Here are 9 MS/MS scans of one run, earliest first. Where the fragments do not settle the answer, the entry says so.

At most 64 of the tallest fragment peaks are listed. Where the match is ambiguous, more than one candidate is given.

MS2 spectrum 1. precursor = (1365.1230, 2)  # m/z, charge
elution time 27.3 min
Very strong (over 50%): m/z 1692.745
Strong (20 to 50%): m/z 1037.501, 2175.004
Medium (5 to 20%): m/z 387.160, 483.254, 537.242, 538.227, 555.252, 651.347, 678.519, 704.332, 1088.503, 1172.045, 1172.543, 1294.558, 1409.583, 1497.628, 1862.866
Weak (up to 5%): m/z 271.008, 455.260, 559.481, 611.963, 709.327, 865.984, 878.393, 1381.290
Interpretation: SGGANPAPGSAAVPVSN[Deamidated]NTSNSSPSSSGNR (confidence 75%) / SGGANPAPGSAAVPVSNNTSN[Deamidated]SSPSSSGNR (confidence 10%)
The peaks do not settle the modification site.
Protein's organism: Synechocystis sp.
Interpreted peaks, assuming the first: b5 = 387.160 | internal PGSAAV = 483.254 | b7-H2O = 537.242 | b7-NH3 = 538.227 | b7 = 555.252 | y7 = 704.332 | b9 = 709.327 | y9 = 878.393 | b13 = 1037.501 | y25++ = 1172.045 | y13 = 1294.558 | y14 = 1409.583 | y17 = 1692.745 | y19 = 1862.866 | y23 = 2175.004

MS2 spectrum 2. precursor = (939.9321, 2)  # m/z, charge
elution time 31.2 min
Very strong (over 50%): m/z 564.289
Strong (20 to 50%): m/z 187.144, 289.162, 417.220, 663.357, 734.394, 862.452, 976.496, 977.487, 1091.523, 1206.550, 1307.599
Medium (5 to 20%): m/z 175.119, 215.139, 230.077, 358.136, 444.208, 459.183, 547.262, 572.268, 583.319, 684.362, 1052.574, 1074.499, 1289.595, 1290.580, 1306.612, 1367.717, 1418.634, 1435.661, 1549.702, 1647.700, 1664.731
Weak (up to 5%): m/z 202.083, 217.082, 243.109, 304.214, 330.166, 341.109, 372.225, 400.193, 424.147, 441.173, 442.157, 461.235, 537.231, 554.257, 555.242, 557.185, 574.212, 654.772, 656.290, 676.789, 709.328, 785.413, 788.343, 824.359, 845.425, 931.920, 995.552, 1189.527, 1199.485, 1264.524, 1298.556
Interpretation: TLN[Deamidated]NQTDNN[Deamidated]QAVFQNR (confidence 60%) / TLN[Deamidated]NQTDN[Deamidated]NQAVFQNR (confidence 40%)
The peaks do not settle the modification site.
Protein's organism: Synechocystis sp.
Interpreted peaks, assuming the first: y1 = 175.119 | a2 = 187.144 | internal N[Deamidated]N-CO = 202.083 | b2 = 215.139 | internal TD = 217.082 | internal N[Deamidated]N = 230.077 | internal NQ = 243.109 | y2 = 289.162 | b3 = 330.166 | internal N[Deamidated]NQ = 358.136 | y3-NH3 = 400.193 | y3 = 417.220 | b4 = 444.208 | internal N[Deamidated]NQT = 459.183 | y4-NH3 = 547.262 | b5-H2O = 554.257 | b5-NH3 = 555.242 | y4 = 564.289 | b5 = 572.268 | b6-NH3 = 656.290 | y5 = 663.357 | y12-H2O++ = 709.328 | y6 = 734.394 | b7 = 788.343 | y14-NH3++ = 824.359 | y7-NH3 = 845.425 | y7 = 862.452 | y8 = 977.487 | y9-NH3 = 1074.499 | y9 = 1091.523 | y10-NH3 = 1189.527 | b11-NH3 = 1199.485 | y10 = 1206.550 | y11-H2O = 1289.595 | y11-NH3 = 1290.580 | b12-NH3 = 1298.556 | y11 = 1307.599 | y12-NH3 = 1418.634 | y12 = 1435.661 | y13 = 1549.702 | y14-NH3 = 1647.700 | y14 = 1664.731

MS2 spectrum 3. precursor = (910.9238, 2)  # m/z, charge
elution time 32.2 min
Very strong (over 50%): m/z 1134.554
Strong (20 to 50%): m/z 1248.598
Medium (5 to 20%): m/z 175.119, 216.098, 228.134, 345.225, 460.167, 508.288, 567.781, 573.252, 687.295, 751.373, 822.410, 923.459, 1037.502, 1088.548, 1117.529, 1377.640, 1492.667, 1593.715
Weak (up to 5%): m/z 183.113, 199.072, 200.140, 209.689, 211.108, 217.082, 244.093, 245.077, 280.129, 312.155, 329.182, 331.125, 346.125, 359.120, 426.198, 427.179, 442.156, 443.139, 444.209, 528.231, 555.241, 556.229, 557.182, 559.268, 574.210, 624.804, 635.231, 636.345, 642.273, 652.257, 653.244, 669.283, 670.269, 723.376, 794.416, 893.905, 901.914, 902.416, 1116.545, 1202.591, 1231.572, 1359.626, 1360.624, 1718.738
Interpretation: LNTDENPNTAS[Formyl]QYGIR (confidence 80%) / LNTDENPNT[Formyl]ASQYGIR (confidence 10%)
The peaks do not settle the modification site.
Protein's organism: Synechocystis sp.
Interpreted peaks, assuming the first: y1 = 175.119 | internal TD-H2O = 199.072 | a2 = 200.140 | b2-NH3 = 211.108 | internal NT = 216.098 | internal TD = 217.082 | b2 = 228.134 | internal EN = 244.093 | internal DE = 245.077 | b3-NH3 = 312.155 | b3 = 329.182 | internal NTD = 331.125 | y3 = 345.225 | internal TDE = 346.125 | internal DEN = 359.120 | b4-H2O = 426.198 | b4-NH3 = 427.179 | b4 = 444.209 | internal NTDE = 460.167 | y4 = 508.288 | b5-H2O = 555.241 | b5-NH3 = 556.229 | y10-NH3++ = 559.268 | y10++ = 567.781 | b5 = 573.252 | y11++ = 624.804 | y5 = 636.345 | b6-H2O = 669.283 | b6-NH3 = 670.269 | b6 = 687.295 | y6 = 751.373 | y7 = 822.410 | p-H2O++ = 901.914 | p-NH3++ = 902.416 | y8 = 923.459 | y9 = 1037.502 | y10-H2O = 1116.545 | y10-NH3 = 1117.529 | y10 = 1134.554 | y11-NH3 = 1231.572 | y11 = 1248.598 | y12-H2O = 1359.626 | y12-NH3 = 1360.624 | y12 = 1377.640 | y13 = 1492.667 | y14 = 1593.715

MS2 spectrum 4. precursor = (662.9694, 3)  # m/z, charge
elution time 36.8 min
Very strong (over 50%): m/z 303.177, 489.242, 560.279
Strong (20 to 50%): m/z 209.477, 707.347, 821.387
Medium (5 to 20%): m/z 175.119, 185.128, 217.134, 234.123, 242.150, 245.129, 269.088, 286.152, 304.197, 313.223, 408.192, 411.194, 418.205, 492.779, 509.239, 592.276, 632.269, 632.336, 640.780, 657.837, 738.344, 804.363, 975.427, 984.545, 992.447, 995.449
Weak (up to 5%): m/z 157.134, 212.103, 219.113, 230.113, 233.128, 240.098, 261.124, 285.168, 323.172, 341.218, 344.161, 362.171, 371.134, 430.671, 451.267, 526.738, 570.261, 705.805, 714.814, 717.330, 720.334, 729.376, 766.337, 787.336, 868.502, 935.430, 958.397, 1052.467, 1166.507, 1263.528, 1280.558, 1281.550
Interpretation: FPYTTQT[Formyl]QGNNFAADQR (confidence 85%)
PTMs: formylation on T7
Elemental formula: C86H123N25O30
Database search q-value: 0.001
Protein's organism: Synechocystis sp.
Order not fixed by the main ion series: F1-P2, T5-Q6, T7-Q8
Interpreted peaks: y1 = 175.119 | internal TQ-H2O = 212.103 | a2 = 217.134 | internal FA = 219.113 | internal TQ = 230.113 | internal PY-CO = 233.128 | b2 = 245.129 | internal PY = 261.124 | y2-H2O = 285.168 | y2-NH3 = 286.152 | y2 = 303.177 | internal PYT-H2O = 344.161 | internal PYT = 362.171 | b3 = 408.192 | y7++ = 411.194 | y3 = 418.205 | y4 = 489.242 | b4 = 509.239 | y5 = 560.279 | b5-H2O = 592.276 | y6 = 707.347 | b6-H2O = 720.334 | b6 = 738.344 | y7-NH3 = 804.363 | y7 = 821.387 | y8 = 935.430 | y9-NH3 = 975.427 | y9 = 992.447 | b8 = 995.449 | b9 = 1052.467 | b10 = 1166.507 | b11-NH3 = 1263.528 | b11 = 1280.558

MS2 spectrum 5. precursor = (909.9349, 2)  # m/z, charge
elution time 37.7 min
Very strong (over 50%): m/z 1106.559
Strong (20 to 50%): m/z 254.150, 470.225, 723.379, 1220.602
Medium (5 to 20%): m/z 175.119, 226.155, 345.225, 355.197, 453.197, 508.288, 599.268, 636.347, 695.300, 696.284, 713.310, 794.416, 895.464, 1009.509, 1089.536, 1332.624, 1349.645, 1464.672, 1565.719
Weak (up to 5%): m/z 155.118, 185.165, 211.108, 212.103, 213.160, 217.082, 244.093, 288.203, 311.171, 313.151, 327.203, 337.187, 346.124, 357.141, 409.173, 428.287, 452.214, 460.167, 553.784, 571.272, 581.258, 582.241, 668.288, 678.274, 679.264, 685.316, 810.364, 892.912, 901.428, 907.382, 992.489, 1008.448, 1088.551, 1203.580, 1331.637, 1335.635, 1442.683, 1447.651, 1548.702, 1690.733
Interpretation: [Delta:H(2)C(2)]-LNTDENPNTASQYGIR (confidence 55%)
Interpreted peaks: y1 = 175.119 | internal NP = 212.103 | internal TD = 217.082 | a2 = 226.155 | internal EN = 244.093 | b2 = 254.150 | y2 = 288.203 | internal PNT = 313.151 | a3 = 327.203 | b3-H2O = 337.187 | y3 = 345.225 | internal TDE = 346.124 | b3 = 355.197 | b4-H2O = 452.214 | b4-NH3 = 453.197 | internal NTDE = 460.167 | b4 = 470.225 | y4 = 508.288 | y10++ = 553.784 | a5 = 571.272 | b5-H2O = 581.258 | b5-NH3 = 582.241 | b5 = 599.268 | y5 = 636.347 | a6 = 685.316 | b6-H2O = 695.300 | b6-NH3 = 696.284 | b6 = 713.310 | y6 = 723.379 | y7 = 794.416 | b7 = 810.364 | y8 = 895.464 | p-NH3++ = 901.428 | b8-NH3 = 907.382 | y9-NH3 = 992.489 | y9 = 1009.509 | y10-H2O = 1088.551 | y10-NH3 = 1089.536 | y10 = 1106.559 | y11-NH3 = 1203.580 | y11 = 1220.602 | y12-H2O = 1331.637 | y12-NH3 = 1332.624 | y12 = 1349.645 | y13-NH3 = 1447.651 | y13 = 1464.672 | y14-NH3 = 1548.702 | y14 = 1565.719

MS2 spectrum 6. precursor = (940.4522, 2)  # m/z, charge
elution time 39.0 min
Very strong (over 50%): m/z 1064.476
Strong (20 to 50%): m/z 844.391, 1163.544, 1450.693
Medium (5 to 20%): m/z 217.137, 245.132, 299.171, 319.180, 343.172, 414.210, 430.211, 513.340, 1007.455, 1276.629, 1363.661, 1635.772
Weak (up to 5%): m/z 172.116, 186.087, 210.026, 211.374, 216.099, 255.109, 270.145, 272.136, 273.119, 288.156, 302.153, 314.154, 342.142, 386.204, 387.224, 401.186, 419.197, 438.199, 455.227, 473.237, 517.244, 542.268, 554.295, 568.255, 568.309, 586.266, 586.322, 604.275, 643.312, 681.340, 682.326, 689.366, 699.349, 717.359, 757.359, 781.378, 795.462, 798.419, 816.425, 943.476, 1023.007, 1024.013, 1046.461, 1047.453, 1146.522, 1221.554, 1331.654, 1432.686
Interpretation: MLGQSSLVGYSNTQAAN[Ammonia-loss]R (confidence 70%)
Interpreted peaks: internal GQ = 186.087 | internal QS = 216.099 | a2 = 217.137 | b2 = 245.132 | y2-NH3 = 255.109 | internal SSL-H2O = 270.145 | y2 = 272.136 | internal GQS = 273.119 | internal SSL = 288.156 | internal LGQ = 299.171 | b3 = 302.153 | y3 = 343.172 | internal LGQS = 386.204 | internal SSLV = 387.224 | y4 = 414.210 | b4 = 430.211 | b5 = 517.244 | y5 = 542.268 | b6-H2O = 586.266 | b6 = 604.275 | y6 = 643.312 | a7 = 689.366 | b7-H2O = 699.349 | b7 = 717.359 | y7 = 757.359 | b8-H2O = 798.419 | b8 = 816.425 | y8 = 844.391 | y9 = 1007.455 | y10-H2O = 1046.461 | y10-NH3 = 1047.453 | y10 = 1064.476 | y11-NH3 = 1146.522 | y11 = 1163.544 | y12 = 1276.629 | y13 = 1363.661 | y14-H2O = 1432.686 | y14 = 1450.693 | y16 = 1635.772

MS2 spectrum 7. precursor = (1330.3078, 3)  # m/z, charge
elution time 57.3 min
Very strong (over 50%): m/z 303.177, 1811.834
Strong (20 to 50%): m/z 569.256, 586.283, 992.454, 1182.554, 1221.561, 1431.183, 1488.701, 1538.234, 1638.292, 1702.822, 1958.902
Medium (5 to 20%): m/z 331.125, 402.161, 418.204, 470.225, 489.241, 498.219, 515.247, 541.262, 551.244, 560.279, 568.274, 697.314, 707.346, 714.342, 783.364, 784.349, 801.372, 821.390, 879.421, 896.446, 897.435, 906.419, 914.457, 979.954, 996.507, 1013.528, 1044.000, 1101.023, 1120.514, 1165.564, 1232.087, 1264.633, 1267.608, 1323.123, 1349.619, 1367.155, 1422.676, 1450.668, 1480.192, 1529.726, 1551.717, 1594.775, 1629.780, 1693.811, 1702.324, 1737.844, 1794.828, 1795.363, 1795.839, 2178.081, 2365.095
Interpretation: ALTDNAQSLVN[Deamidated]GAAQAVYNKFPYTTQTQGNNFAADQR (confidence 99%)
PTMs: deamidation on N11
Elemental formula: C172H262N50O60
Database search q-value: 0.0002
Protein's organism: Synechocystis sp.
Order not fixed by the main ion series: A1-N5, G12-A13, A14-Q15, P22-Y23, G29-N30, Q36-R37
Interpreted peaks: y2 = 303.177 | internal TDN = 331.125 | internal TDNA = 402.161 | y3 = 418.204 | y4 = 489.241 | b5-NH3 = 498.219 | b5 = 515.247 | y5 = 560.279 | b6-H2O = 568.274 | b6-NH3 = 569.256 | b6 = 586.283 | b7-NH3 = 697.314 | y6 = 707.346 | b7 = 714.342 | b8-H2O = 783.364 | b8-NH3 = 784.349 | b8 = 801.372 | y7 = 821.390 | b9-H2O = 896.446 | b9-NH3 = 897.435 | y16++ = 906.419 | b9 = 914.457 | y17++ = 979.954 | y9 = 992.454 | b10-NH3 = 996.507 | b10 = 1013.528 | y18++ = 1044.000 | y19++ = 1101.023 | y10 = 1120.514 | y20++ = 1182.554 | y11 = 1221.561 | y21++ = 1232.087 | y22++ = 1267.608 | y23-NH3++ = 1323.123 | y12 = 1349.619 | y24++ = 1367.155 | y26-NH3++ = 1422.676 | y26++ = 1431.183 | y13 = 1450.668 | y27-NH3++ = 1480.192 | y27++ = 1488.701 | y28-NH3++ = 1529.726 | y28++ = 1538.234 | y14 = 1551.717 | y29++ = 1594.775 | y30-NH3++ = 1629.780 | y30++ = 1638.292 | y31-NH3++ = 1693.811 | y31++ = 1702.324 | y31++ isotope = 1702.822 | y32++ = 1737.844 | y16 = 1811.834 | y17 = 1958.902 | b21 = 2178.081

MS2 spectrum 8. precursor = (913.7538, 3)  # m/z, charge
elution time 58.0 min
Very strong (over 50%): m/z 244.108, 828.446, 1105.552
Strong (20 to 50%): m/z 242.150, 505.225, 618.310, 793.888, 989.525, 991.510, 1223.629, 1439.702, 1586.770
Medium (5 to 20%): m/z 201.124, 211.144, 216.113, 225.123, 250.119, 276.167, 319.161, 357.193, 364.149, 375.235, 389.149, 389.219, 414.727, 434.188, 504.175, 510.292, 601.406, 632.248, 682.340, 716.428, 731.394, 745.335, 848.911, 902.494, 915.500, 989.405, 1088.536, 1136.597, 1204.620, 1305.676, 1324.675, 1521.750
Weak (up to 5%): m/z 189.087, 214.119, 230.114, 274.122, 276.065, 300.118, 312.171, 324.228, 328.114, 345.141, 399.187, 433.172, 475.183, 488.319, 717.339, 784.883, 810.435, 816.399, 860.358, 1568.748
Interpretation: GWIC[Carbamidomethyl]DIDETQN[Deamidated]TTVNYPILADGDK (confidence 95%)
PTMs: carbamidomethylation on C4 and deamidation on N11
Elemental formula: C118H179N29O44S
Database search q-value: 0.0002
Protein's organism: Synechocystis sp.
Order not fixed by the main ion series: G1-W2, C4-D5, T9-Q10, N11-T12, G22-K24
Interpreted peaks: internal TV = 201.124 | internal PI = 211.144 | internal VN = 214.119 | a2 = 216.113 | internal TQ = 230.114 | b2 = 244.108 | internal IC[Carbamidomethyl] = 274.122 | internal C[Carbamidomethyl]D = 276.065 | y3 = 319.161 | internal PIL = 324.228 | internal TQN[Deamidated] = 345.141 | b3 = 357.193 | internal IC[Carbamidomethyl]D = 389.149 | y8++ = 414.727 | y4 = 434.188 | internal C[Carbamidomethyl]DID = 504.175 | y5 = 505.225 | internal PILAD = 510.292 | y6 = 618.310 | b5 = 632.248 | a6 = 717.339 | y7 = 731.394 | b6 = 745.335 | y8-H2O = 810.435 | y15-H2O++ = 816.399 | y8 = 828.446 | b7 = 860.358 | b8 = 989.405 | y9 = 991.510 | y10-NH3 = 1088.536 | y10 = 1105.552 | y11 = 1204.620 | y12 = 1305.676 | y14 = 1521.750

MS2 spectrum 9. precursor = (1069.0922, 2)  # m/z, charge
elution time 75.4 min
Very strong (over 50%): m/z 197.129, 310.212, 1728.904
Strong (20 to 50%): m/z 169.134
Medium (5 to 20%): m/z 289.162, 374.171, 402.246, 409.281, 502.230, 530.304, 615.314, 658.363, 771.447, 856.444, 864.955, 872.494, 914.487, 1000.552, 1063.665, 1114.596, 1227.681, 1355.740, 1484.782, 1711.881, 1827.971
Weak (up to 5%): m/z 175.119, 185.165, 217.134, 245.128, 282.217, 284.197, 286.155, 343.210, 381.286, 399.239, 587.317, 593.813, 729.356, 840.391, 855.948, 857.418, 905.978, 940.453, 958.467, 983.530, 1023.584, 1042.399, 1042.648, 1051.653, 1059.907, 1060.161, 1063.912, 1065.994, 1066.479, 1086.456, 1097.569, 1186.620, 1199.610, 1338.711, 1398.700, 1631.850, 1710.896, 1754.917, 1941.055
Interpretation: [Delta:H(2)C(2)]-AVIVPFEQLNQTLQQINR (confidence 85%)
PTMs: an acetaldehyde adduct on the N-terminus
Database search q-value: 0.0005
Protein's organism: Synechocystis sp.
Order not fixed by the main ion series: A1-V2
Interpreted peaks: a2 = 169.134 | y1 = 175.119 | b2 = 197.129 | internal PF-CO = 217.134 | internal PF = 245.128 | a3 = 282.217 | y2 = 289.162 | b3 = 310.212 | internal PFE = 374.171 | a4 = 381.286 | y3 = 402.246 | b4 = 409.281 | internal PFEQ = 502.230 | y4 = 530.304 | internal PFEQL = 615.314 | y5 = 658.363 | internal PFEQLN = 729.356 | y6 = 771.447 | y14-H2O++ = 855.948 | y14-NH3++ = 856.444 | y14++ = 864.955 | y7 = 872.494 | y15-NH3++ = 905.978 | y15++ = 914.487 | y8-NH3 = 983.530 | y8 = 1000.552 | b9 = 1023.584 | y9-NH3 = 1097.569 | y9 = 1114.596 | y10 = 1227.681 | y11-NH3 = 1338.711 | y11 = 1355.740 | y12 = 1484.782 | y13 = 1631.850 | y14-H2O = 1710.896 | y14-NH3 = 1711.881 | y14 = 1728.904 | y15 = 1827.971 | y16 = 1941.055

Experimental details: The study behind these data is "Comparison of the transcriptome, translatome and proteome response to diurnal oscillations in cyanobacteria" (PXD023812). In terms of species, the sample is from Synechocystis sp. PCC 6803 substr. GT-I. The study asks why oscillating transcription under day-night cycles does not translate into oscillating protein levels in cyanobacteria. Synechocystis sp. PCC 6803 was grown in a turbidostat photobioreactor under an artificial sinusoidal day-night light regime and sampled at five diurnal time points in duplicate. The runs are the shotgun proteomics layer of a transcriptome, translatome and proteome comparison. Protein cleavage by trypsin. Fragmentation was carried out by HCD, with Q Exactive HF as the instrument.